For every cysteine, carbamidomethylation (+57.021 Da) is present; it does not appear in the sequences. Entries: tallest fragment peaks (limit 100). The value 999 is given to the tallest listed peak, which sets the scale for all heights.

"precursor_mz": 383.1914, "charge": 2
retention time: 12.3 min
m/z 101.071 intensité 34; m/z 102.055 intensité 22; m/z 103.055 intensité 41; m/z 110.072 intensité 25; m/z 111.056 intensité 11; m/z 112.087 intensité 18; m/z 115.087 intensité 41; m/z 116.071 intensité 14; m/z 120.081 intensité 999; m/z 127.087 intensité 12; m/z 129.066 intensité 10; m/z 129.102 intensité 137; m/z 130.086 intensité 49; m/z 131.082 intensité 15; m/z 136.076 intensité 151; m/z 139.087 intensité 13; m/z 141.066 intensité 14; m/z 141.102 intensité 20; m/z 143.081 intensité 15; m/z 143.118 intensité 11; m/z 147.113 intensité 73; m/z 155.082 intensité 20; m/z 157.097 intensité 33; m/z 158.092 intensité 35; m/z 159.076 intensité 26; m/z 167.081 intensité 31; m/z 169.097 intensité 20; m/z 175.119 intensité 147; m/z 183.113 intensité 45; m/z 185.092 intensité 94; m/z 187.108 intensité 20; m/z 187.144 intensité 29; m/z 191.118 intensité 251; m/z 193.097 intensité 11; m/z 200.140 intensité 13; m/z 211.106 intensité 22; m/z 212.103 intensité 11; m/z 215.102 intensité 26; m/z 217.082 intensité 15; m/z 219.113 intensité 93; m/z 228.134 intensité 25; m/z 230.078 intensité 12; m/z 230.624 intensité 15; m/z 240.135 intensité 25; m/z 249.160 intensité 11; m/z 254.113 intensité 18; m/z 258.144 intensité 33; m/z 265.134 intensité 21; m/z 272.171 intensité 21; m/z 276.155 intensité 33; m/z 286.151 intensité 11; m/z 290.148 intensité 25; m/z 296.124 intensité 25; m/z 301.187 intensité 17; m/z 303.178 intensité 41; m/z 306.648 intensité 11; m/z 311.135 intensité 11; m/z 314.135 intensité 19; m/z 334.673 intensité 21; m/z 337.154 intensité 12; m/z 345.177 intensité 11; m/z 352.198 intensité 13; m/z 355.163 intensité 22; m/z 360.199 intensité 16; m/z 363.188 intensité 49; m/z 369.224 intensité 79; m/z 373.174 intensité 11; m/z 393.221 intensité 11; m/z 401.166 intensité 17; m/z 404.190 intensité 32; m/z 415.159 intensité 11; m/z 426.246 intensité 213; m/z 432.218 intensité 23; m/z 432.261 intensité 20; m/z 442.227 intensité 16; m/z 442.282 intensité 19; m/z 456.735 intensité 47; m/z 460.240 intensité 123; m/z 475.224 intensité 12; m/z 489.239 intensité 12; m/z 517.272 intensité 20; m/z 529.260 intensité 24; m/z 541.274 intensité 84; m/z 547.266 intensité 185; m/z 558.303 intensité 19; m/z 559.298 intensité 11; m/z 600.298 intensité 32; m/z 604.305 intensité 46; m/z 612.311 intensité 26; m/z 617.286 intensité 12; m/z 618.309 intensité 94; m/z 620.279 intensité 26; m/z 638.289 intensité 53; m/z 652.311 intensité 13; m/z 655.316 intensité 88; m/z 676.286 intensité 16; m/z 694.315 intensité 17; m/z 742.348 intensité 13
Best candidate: FASPSEK, secure
PTMs: none
Chemical formula: C34H52N8O12
Species: Chlorella vulgaris
Annotated peaks:
147.113 → y(1)
276.155 → y(2)
363.188 → y(3)
460.240 → y(4)
230.624 → y(4) 2+
618.309 → y(6)
219.113 → b(2)
129.102 → y(1)-H2O
130.086 → y(1)-NH3
258.144 → y(2)-H2O
345.177 → y(3)-H2O
442.227 → y(4)-H2O
529.260 → y(5)-H2O
265.134 → y(5)-H2O 2+
600.298 → y(6)-H2O
191.118 → a(2)
131.082 → internal-AS-CO
141.066 → internal-AS-H2O
157.097 → internal-SP-CO
159.076 → internal-AS
167.081 → internal-SP-H2O
185.092 → internal-SP
217.082 → internal-SE
296.124 → internal-PSE-H2O
314.135 → internal-PSE
401.166 → internal-SPSE
102.055 → E immonium
120.081 → F immonium

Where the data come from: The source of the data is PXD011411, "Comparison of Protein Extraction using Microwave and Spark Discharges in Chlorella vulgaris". Sampled organism(s): Chlorella vulgaris. enzyme=trypsin. Acquisition: HCD on Q Exactive.